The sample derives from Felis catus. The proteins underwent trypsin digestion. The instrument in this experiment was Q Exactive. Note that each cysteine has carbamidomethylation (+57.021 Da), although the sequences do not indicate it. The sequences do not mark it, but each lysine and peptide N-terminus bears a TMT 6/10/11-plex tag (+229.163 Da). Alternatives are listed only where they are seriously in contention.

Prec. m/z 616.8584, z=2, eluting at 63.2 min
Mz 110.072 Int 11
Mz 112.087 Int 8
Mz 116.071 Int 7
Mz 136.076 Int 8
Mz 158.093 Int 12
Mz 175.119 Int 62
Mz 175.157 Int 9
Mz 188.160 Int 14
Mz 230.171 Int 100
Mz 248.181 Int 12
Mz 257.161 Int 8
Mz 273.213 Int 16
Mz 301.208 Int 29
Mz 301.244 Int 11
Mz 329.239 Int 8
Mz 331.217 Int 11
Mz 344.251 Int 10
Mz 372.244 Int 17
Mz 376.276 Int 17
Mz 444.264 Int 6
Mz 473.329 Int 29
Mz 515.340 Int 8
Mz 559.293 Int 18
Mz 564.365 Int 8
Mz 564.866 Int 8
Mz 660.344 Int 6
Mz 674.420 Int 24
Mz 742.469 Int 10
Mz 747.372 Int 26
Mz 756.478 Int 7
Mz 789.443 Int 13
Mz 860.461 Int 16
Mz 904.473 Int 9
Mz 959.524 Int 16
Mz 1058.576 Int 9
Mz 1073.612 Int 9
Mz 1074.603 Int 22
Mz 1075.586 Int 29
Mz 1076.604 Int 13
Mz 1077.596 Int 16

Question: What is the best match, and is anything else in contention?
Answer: VDDTSIVVR
Certainty: 99%

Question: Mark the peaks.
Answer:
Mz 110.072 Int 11 none
Mz 112.087 Int 8 immonium R-NH3
Mz 116.071 Int 7 none
Mz 136.076 Int 8 none
Mz 158.093 Int 12 y1-NH3
Mz 175.119 Int 62 y1
Mz 175.157 Int 9 none
Mz 188.160 Int 14 none
Mz 230.171 Int 100 tag ion
Mz 248.181 Int 12 none
Mz 257.161 Int 8 y2-NH3
Mz 273.213 Int 16 none
Mz 301.208 Int 29 none
Mz 301.244 Int 11 a1
Mz 329.239 Int 8 b1
Mz 331.217 Int 11 none
Mz 344.251 Int 10 none
Mz 372.244 Int 17 none
Mz 376.276 Int 17 none
Mz 444.264 Int 6 b2
Mz 473.329 Int 29 none
Mz 515.340 Int 8 none
Mz 559.293 Int 18 b3
Mz 564.365 Int 8 none
Mz 564.866 Int 8 none
Mz 660.344 Int 6 b4
Mz 674.420 Int 24 y6
Mz 742.469 Int 10 none
Mz 747.372 Int 26 b5
Mz 756.478 Int 7 none
Mz 789.443 Int 13 y7
Mz 860.461 Int 16 b6
Mz 904.473 Int 9 y8
Mz 959.524 Int 16 b7
Mz 1058.576 Int 9 none
Mz 1073.612 Int 9 none
Mz 1074.603 Int 22 none
Mz 1075.586 Int 29 none
Mz 1076.604 Int 13 none
Mz 1077.596 Int 16 none

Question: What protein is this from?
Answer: Fibronectin (FN1, A0ABI7ZUC0), residues 822 to 830.

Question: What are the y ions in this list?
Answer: y1, y6, y7 and y8.